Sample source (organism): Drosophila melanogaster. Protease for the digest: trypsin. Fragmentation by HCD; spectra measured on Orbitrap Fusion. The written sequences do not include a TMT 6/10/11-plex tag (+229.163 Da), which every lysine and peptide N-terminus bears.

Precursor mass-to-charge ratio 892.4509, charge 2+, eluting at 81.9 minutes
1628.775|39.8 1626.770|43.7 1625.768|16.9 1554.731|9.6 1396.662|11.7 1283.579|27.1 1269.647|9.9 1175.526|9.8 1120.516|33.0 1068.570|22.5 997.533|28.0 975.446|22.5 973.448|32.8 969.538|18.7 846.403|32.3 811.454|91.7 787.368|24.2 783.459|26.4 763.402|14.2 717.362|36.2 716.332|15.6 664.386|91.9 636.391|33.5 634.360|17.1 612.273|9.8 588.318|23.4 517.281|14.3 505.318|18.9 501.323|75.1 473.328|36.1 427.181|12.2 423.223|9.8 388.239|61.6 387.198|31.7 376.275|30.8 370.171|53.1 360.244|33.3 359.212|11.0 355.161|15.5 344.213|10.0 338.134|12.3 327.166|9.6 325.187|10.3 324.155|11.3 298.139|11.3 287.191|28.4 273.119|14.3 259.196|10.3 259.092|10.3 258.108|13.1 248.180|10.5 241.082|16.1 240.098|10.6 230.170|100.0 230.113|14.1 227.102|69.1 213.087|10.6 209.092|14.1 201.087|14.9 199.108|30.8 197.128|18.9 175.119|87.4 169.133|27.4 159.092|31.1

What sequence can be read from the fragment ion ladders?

The neutral mass calculated from the precursor m/z 892.4509 and charge 2+ is 1782.887 Da.

y ladder (C-terminus first), start = water + proton (19.018):
y1 175.119: +156.101 = R
y3 387.198: +212.079 = a gap that may be D + P (this step gives no order)
y ion 716.332: +329.134 = a gap (residues unknown)
y ion 787.368: +71.036 = A
y ion 973.448: +186.080 = W
y ion 1120.516: +147.068 = F
y ion 1283.579: +163.063 = Y
y ion 1396.662: +113.083 = L/I
Remainder from the last y ion to MH+: 387.23 = a gap that may be A + S, or G + T, after taking off the terminal +229.16 (this step gives no order)

Start at 1.007 (a proton) and follow the b series from the N-terminus:
b1 287.191: +286.184 = G with the terminal +229.16
b2 388.239: +101.048 = T
b3 501.323: +113.084 = L/I
b4 664.386: +163.063 = Y
b5 811.454: +147.068 = F
b6 997.533: +186.079 = W
b7 1068.570: +71.037 = A
b9 1269.647: +201.077 = a gap that may be N + S (this step gives no order)

Joining the ladders at b 1269.647 and y 387.198: 128.06 = Q

That gives GTLYFWA[201.077]Q[212.079]R; these steps do not settle the rest. Read L as L or I.

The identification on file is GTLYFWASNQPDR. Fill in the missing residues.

SN weighs 201.075, for the gap of 201.077.
PD weighs 212.080, for the gap of 212.079.
The whole peptide comes to 1782.889 Da, against 1782.887 measured.

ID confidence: 0.99
Peaks accounted for: 175.119 y(1), 387.198 y(3), 716.332 y(6), 787.368 y(7), 973.448 y(8), 1120.516 y(9), 1283.579 y(10), 1396.662 y(11), 287.191 b(1), 388.239 b(2), 501.323 b(3), 664.386 b(4), 811.454 b(5), 997.533 b(6), 1068.570 b(7), 1269.647 b(9), 273.119 y(2)-NH3, 370.171 y(3)-NH3, 612.273 y(5)-NH3, 259.196 a(1), 360.244 a(2), 473.328 a(3), 636.391 a(4), 783.459 a(5), 969.538 a(6), 213.087 int. PD, 159.092 imm. W, 230.170 intact tag